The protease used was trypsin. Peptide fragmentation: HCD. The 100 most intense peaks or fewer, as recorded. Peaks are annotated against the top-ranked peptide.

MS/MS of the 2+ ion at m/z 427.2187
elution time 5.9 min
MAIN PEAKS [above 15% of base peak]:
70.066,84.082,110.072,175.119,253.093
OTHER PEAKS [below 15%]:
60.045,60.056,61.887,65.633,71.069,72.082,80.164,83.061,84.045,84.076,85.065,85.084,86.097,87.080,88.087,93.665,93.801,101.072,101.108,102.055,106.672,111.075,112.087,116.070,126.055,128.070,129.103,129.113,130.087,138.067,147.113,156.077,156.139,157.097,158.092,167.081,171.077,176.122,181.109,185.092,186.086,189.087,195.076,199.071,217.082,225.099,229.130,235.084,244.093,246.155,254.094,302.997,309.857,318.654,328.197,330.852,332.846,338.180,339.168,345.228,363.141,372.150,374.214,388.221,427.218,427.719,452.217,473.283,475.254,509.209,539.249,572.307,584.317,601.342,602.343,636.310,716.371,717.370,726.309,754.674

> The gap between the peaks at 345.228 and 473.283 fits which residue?
The gap amounts to 128.055; the matching residue is glutamine (Q) at residue mass 128.059.

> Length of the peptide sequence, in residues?
Number of residues: 7.

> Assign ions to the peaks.
y1+ at 175.119, y2+ at 246.155, y3+ at 345.228, y4+ at 473.283, y5+ at 601.342, y6+ at 716.371, b2+ at 253.093, b4+ at 509.209, y1-NH3+ at 158.092, y2-NH3+ at 229.130, y3-NH3+ at 328.197, y5-NH3+ at 584.317, b2-H2O+ at 235.084, b3-H2O+ at 363.141, a2+ at 225.099, prec++ at 427.218, DQ internal at 244.093, DQQ internal at 372.150, V immonium at 72.082, Q-NH3 immonium at 84.045, Q immonium at 101.072, H immonium at 110.072, R-NH3 immonium at 112.087, R immonium at 129.113, H immonium M+1 at 111.075, y1+ M+1 at 176.122, b2+ M+1 at 254.094, prec++ M+1 at 427.719, y5+ M+1 at 602.343, y6+ M+1 at 717.370

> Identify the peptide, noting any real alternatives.
1. HDQQVAR: very strong

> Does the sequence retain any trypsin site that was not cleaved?
There are none.

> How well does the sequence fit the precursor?
With a calculated m/z of 427.2174, the error comes to +3.1 ppm.

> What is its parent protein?
Anaphase-promoting complex subunit 16 (ANAPC16, Q96DE5), residues 72 to 78.